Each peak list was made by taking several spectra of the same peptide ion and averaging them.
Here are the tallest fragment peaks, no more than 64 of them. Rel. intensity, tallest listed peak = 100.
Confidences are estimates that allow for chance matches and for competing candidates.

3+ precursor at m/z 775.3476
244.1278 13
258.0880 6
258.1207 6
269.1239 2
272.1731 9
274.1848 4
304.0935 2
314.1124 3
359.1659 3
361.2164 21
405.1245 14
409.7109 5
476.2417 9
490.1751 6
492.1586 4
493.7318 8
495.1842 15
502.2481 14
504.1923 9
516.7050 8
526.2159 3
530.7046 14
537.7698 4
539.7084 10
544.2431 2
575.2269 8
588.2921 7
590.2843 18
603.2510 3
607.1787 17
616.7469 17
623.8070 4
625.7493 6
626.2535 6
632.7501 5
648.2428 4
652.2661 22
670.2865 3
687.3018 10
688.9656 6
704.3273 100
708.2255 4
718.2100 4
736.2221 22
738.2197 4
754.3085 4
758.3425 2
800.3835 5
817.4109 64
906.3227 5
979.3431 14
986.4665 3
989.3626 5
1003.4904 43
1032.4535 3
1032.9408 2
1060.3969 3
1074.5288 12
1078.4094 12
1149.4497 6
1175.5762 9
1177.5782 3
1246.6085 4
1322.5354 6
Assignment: SGVPC(+57.02)M(+15.99)SDEVATAWLNNN(+0.98)SVR
How sure: 95%
Modifications: carbamidomethylation on C5, oxidation on M6 and deamidation on N18 | Molecular formula: C95H150N28O36S2 | Explained intensity: 71% | Bonds covered: 13 of 20
Identified fragments:
244.1278 13 b3
258.0880 6 int(PC(+57.02))
258.1207 6 int(AW)
269.1239 2 ?
272.1731 9 ?
274.1848 4 y2
304.0935 2 ?
314.1124 3 ?
359.1659 3 int(TAW)
361.2164 21 y3
405.1245 14 int(PC(+57.02)M(+15.99))
409.7109 5 ?
476.2417 9 y4
490.1751 6 ?
492.1586 4 int(PC(+57.02)M(+15.99)S)
493.7318 8 y8-NH3(2+)
495.1842 15 ?
502.2481 14 y8(2+)
504.1923 9 int(VPC(+57.02)M(+15.99))
516.7050 8 ?
526.2159 3 ?
530.7046 14 ?
537.7698 4 y9(2+)
539.7084 10 ?
544.2431 2 ?
575.2269 8 ?
588.2921 7 y10(2+)
590.2843 18 y5
603.2510 3 ?
607.1787 17 int(PC(+57.02)M(+15.99)SD)
616.7469 17 ?
623.8070 4 y11(2+)
625.7493 6 ?
626.2535 6 ?
632.7501 5 ?
648.2428 4 b6
652.2661 22 ?
670.2865 3 ?
687.3018 10 y6-NH3
688.9656 6 ?
704.3273 100 y6
708.2255 4 ?
718.2100 4 ?
736.2221 22 int(PC(+57.02)M(+15.99)SDE)
738.2197 4 ?
754.3085 4 ?
758.3425 2 ?
800.3835 5 y7-NH3
817.4109 64 y7
906.3227 5 ?
979.3431 14 b9
986.4665 3 y8-NH3
989.3626 5 ?
1003.4904 43 y8
1032.4535 3 ?
1032.9408 2 ?
1060.3969 3 b10-H2O
1074.5288 12 y9
1078.4094 12 b10
1149.4497 6 b11
1175.5762 9 y10
1177.5782 3 ?
1246.6085 4 y11
1322.5354 6 ?

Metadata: Taxonomy: Zea mays. For these spectra the fragmentation method was CID.